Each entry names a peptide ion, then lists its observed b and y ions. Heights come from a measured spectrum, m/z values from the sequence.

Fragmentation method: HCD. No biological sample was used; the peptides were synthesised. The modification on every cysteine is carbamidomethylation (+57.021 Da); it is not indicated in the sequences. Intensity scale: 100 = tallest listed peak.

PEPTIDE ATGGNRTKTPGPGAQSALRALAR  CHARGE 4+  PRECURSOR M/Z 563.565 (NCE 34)
[173.092, 12] "b2"
[175.119, 16] "y1"
[246.156, 1] "y2"
[404.239, 41] "y12(3+)"
[423.246, 3] "y13(3+)"
[429.269, 2] "y8(2+)"
[430.277, 2] "y4"
[444.238, 27] "b9(2+)"
[455.597, 40] "y14(3+)"
[489.279, 5] "y15(3+)"
[492.765, 2] "b10(2+)"
[493.299, 5] "y9(2+)"
[521.275, 2] "b11(2+)"
[528.817, 6] "y10(2+)"
[557.328, 30] "y11(2+)"
[605.854, 61] "y12(2+)"
[633.831, 1] "b14(2+)"
[634.365, 79] "y13(2+)"
[655.708, 1] "y19(3+)"
[658.327, 3] "b7"
[669.368, 1] "b21(3+)"
[674.715, 9] "y20(3+)"
[682.891, 100] "y14(2+)"
[693.723, 80] "y21(3+)"
[727.405, 23] "y22(3+)"
[733.415, 10] "y15(2+)"
[786.422, 17] "b8"
[847.987, 2] "y17(2+)"
[887.469, 12] "b9"
[1041.544, 2] "b11"

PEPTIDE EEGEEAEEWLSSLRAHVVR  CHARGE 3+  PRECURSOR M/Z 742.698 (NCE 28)
[175.119, 4] "y1"
[259.092, 17] "b2"
[316.114, 14] "b3"
[445.157, 3] "b4"
[469.288, 5] "y8(2+)"
[512.804, 17] "y9(2+)"
[569.346, 19] "y10(2+)"
[645.236, 1] "b6"
[662.386, 33] "y11(2+)"
[726.907, 45] "y12(2+)"
[791.428, 71] "y13(2+)"
[826.947, 100] "y14(2+)"
[891.468, 67] "y15(2+)"
[955.990, 9] "y16(2+)"
[984.500, 68] "y17(2+)"
[1049.022, 2] "y18(2+)"

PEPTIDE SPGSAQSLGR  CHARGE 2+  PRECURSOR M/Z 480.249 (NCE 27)
[175.119, 2] "y1"
[185.092, 18] "b2"
[232.140, 6] "y2"
[242.114, 10] "b3"
[316.180, 1] "y6(2+)"
[329.146, 9] "b4"
[345.224, 4] "y3"
[388.206, 2] "y8(2+)"
[400.183, 5] "b5"
[432.257, 18] "y4"
[436.733, 100] "y9(2+)"
[528.241, 3] "b6"
[560.315, 20] "y5"
[631.352, 23] "y6"
[718.384, 18] "y7"
[728.357, 1] "b8"
[775.406, 55] "y8"
[872.458, 3] "y9"

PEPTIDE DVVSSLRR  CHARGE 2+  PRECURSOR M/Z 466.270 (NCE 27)
[175.119, 25] "y1"
[215.103, 35] "b2"
[266.172, 2] "y4(2+)"
[309.688, 6] "y5(2+)"
[314.171, 6] "b3"
[359.222, 29] "y6(2+)"
[401.203, 2] "b4"
[408.756, 100] "y7(2+)"
[444.304, 1] "y3"
[531.336, 4] "y4"
[618.368, 22] "y5"
[717.437, 12] "y6"
[757.420, 19] "b7"

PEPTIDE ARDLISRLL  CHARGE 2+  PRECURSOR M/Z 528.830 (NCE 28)
[132.102, 34] "y1"
[228.146, 31] "b2"
[245.186, 34] "y2"
[343.172, 38] "b3"
[401.287, 6] "y3"
[406.741, 81] "b7(2+)"
[463.283, 47] "b8(2+)"
[488.319, 41] "y4"
[569.341, 31] "b5"
[601.403, 34] "y5"
[656.373, 9] "b6"
[714.487, 56] "y6"
[829.514, 100] "y7"

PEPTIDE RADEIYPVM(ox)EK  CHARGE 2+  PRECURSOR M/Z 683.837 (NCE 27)
[147.113, 22] "y1"
[228.146, 3] "b2"
[276.155, 24] "y2"
[343.172, 31] "b3"
[374.685, 3] "b6(2+)"
[423.191, 36] "y3"
[472.215, 12] "b4"
[472.745, 5] "b8(2+)"
[522.259, 2] "y4"
[546.263, 4] "b9(2+)"
[585.299, 24] "b5"
[610.784, 1] "b10(2+)"
[619.312, 56] "y5"
[748.362, 100] "b6"
[782.375, 11] "y6"
[845.415, 2] "b7"
[895.459, 5] "y7"
[944.484, 46] "b8"
[1024.502, 14] "y8"
[1091.519, 20] "b9"
[1210.566, 2] "y10"
[1220.562, 16] "b10"

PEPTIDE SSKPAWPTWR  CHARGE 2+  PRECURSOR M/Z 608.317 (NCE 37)
[175.071, 1] "b2"
[175.119, 10] "y1"
[361.198, 2] "y2"
[400.219, 1] "b4"
[457.238, 4] "y7(2+)"
[462.246, 2] "y3"
[521.285, 2] "y8(2+)"
[559.299, 32] "y4"
[745.378, 15] "y5"
[816.415, 15] "y6"
[913.468, 100] "y7"
[1041.563, 1] "y8"

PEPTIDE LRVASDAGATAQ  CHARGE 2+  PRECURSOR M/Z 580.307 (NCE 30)
[147.076, 100] "y1"
[218.114, 54] "y2"
[270.192, 5] "b2"
[319.161, 10] "y3"
[385.711, 8] "b8(2+)"
[421.230, 10] "b9(2+)"
[440.298, 6] "b4"
[471.754, 16] "b10(2+)"
[507.272, 8] "b11(2+)"
[642.357, 19] "b6"
[713.394, 20] "b7"
[720.316, 4] "y8"
[770.416, 26] "b8"
[841.453, 53] "b9"
[942.500, 38] "b10"
[1013.537, 52] "b11"

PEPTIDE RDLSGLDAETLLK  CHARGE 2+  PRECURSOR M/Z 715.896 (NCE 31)
[147.113, 100] "y1"
[260.197, 98] "y2"
[272.135, 11] "b2"
[373.281, 22] "y3"
[379.196, 5] "b7(2+)"
[385.219, 5] "b3"
[414.714, 19] "b8(2+)"
[472.251, 5] "b4"
[474.329, 30] "y4"
[479.235, 21] "b9(2+)"
[529.273, 7] "b5"
[529.759, 40] "b10(2+)"
[586.301, 5] "b11(2+)"
[603.371, 5] "y5"
[642.357, 14] "b6"
[642.843, 4] "b12(2+)"
[674.408, 27] "y6"
[757.384, 73] "b7"
[828.421, 29] "b8"
[957.464, 51] "b9"
[1046.573, 12] "y10"
[1058.511, 60] "b10"
[1171.595, 81] "b11"
[1284.679, 49] "b12"

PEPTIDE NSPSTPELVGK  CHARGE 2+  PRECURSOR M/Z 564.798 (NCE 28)
[147.113, 5] "y1"
[202.082, 22] "b2"
[204.134, 10] "y2"
[299.135, 2] "b3"
[303.203, 3] "y3"
[416.287, 2] "y4"
[464.261, 100] "y9(2+)"
[507.777, 6] "y10(2+)"
[642.382, 18] "y6"
[743.430, 6] "y7"
[830.462, 9] "y8"
[927.515, 28] "y9"

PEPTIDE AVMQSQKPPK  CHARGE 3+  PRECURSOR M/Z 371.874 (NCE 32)
[147.113, 7] "y1"
[171.113, 16] "b2"
[244.166, 24] "y2"
[341.218, 100] "y3"
[406.735, 5] "y7(2+)"
[469.313, 11] "y4"
[472.255, 15] "y8(2+)"
[521.789, 2] "y9(2+)"
[597.372, 4] "y5"
[684.404, 41] "y6"
[812.462, 9] "y7"

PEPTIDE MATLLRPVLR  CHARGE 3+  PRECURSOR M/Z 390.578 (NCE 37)
[175.119, 61] "y1"
[203.085, 8] "b2"
[242.666, 4] "y4(2+)"
[288.203, 5] "y2"
[304.133, 1] "b3"
[320.716, 4] "y5(2+)"
[377.258, 10] "y6(2+)"
[387.271, 3] "y3"
[433.800, 12] "y7(2+)"
[484.324, 100] "y4"
[519.843, 40] "y9(2+)"
[753.509, 2] "y6"